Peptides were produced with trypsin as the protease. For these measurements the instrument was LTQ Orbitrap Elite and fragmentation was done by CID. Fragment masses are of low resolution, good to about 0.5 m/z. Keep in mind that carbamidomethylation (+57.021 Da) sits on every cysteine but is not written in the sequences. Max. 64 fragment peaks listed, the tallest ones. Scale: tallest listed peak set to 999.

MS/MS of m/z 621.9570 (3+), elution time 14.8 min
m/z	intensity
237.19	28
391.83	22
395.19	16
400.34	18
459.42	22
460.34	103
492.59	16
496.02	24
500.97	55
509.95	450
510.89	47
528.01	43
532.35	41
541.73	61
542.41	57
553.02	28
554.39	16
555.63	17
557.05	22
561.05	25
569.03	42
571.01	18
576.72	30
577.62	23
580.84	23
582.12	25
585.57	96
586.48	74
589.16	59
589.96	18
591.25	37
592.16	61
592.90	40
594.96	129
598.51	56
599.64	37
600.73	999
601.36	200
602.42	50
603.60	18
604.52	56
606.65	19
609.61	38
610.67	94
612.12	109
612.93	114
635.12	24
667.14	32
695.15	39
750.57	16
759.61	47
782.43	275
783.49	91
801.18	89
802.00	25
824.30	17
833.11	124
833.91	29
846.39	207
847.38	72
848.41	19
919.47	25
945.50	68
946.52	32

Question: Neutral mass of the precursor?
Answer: The expression (m/z − 1.00728) × 3 evaluates to 1862.849 Da.

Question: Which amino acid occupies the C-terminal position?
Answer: Arginine [R].

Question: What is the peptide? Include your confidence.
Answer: AQM(ox)EVRDVHYSHYGR, high

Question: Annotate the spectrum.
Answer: 460.34 -> y7^2+, 509.95 -> y8^2+, 532.35 -> y4, 601.36 -> y5-H2O, 602.42 -> y5-H2O isotope, 759.61 -> y12^2+, 782.43 -> y6, 783.49 -> y6 isotope, 833.11 -> y13^2+, 846.39 -> b7, 847.38 -> b7 isotope, 919.47 -> y7, 945.50 -> b8, 946.52 -> b8 isotope

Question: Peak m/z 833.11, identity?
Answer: Peak at m/z 833.11, assigned y13^2+: the last 13 residues (MEVRDVHYSHYGR), charge 2+.

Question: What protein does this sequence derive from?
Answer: DNA-directed RNA polymerase subunit beta (rpoB, Q932F8), residues 498 to 512.

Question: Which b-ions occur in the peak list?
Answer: b7 and b8.

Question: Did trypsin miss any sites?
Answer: 1; cleavage was missed after R6.